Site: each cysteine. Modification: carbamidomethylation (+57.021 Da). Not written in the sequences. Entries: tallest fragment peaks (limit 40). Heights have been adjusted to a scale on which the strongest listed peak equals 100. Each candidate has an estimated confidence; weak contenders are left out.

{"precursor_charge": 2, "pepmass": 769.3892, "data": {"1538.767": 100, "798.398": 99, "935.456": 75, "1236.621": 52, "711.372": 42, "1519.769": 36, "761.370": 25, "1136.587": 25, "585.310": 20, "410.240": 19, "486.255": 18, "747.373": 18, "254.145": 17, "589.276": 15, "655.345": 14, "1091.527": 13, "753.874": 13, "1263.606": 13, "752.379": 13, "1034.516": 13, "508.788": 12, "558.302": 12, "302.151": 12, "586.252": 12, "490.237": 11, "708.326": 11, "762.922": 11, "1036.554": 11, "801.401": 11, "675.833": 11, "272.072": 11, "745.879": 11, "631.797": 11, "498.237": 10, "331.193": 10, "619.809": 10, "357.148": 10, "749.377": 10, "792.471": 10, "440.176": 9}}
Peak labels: 711.372 (y6), 798.398 (y7 +S), 935.456 (y8 +H), 1034.516 (y9 +V), 1236.621 (y11 +TT), 302.151 (b3 +GLM), 1091.527 (b10), 1263.606 (b12 +AT), 675.833 (y12-NH3++), 585.310 (b6-H2O)
Peptide matches:
* GLMTTVHSYTATQK (99%)
Theoretical neutral mass: 1536.7606 Da; Precursor mass error: +2.1 ppm; Bond coverage: 7 of 13; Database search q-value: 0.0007; Protein match: Glyceraldehyde-3-phosphate dehydrogenase, testis-specific (Gapdhs, Q64467); Location: 277-290; Taxon: Mus musculus; Termini: one end was not made by the enzyme; Order taken from the database: G1-M3, Y9-T10, A11-T12, Q13-K14

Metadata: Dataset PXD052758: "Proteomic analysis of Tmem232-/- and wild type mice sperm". The biological source of the sample is Mus musculus. Experimental condition: material: sperm from caudal epididymis; time: 8 weeks old; multiplexed genotypes: Tmem232 knockout and wild type. Digestion enzyme: trypsin. The mass spectrometer used for acquisition was timsTOF Pro. Charge deconvolution was applied to those fragments whose charge was readable.